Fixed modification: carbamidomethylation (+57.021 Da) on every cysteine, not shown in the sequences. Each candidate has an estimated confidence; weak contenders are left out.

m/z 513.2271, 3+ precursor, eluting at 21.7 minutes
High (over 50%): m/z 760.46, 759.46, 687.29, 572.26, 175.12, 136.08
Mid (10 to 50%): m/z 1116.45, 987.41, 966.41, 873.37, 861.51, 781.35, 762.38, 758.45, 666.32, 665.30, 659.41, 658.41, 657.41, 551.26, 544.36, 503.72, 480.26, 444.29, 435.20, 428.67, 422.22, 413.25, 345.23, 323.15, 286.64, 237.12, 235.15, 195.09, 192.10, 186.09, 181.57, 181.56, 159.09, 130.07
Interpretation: HGQVENWDHMER
Reliability: very strong
Formula: C64H92N22O21S | Theoretical neutral mass: 1536.6528 Da | Mass error: +4.3 ppm | Explained intensity: 45% | Bonds covered: 9 of 11 | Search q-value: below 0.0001 | Taxon: Saccharomyces cerevisiae | Observed mass: 1536.659 Da
Peak assignments: 175.12 (y1) | 435.20 (y3) | 572.26 (y4) | 286.64 (y4++) | 687.29 (y5) | 873.37 (y6) | 987.41 (y7) | 1116.45 (y8) | 195.09 (b2) | 323.15 (b3) | 422.22 (b4) | 551.26 (b5) | 665.30 (b6) | 966.41 (b8) | 428.67 (y6-NH3++) | 186.09 (int. GQ) | 159.09 (imm(W))

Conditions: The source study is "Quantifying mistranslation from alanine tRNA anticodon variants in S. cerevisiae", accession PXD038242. The sample was prepared from Saccharomyces cerevisiae. Experimental condition: material: cells; medium: medium lacking leucine and uracil. The protein sample was treated with trypsin for digestion. Spectra from Orbitrap Eclipse, fragmentation method HCD.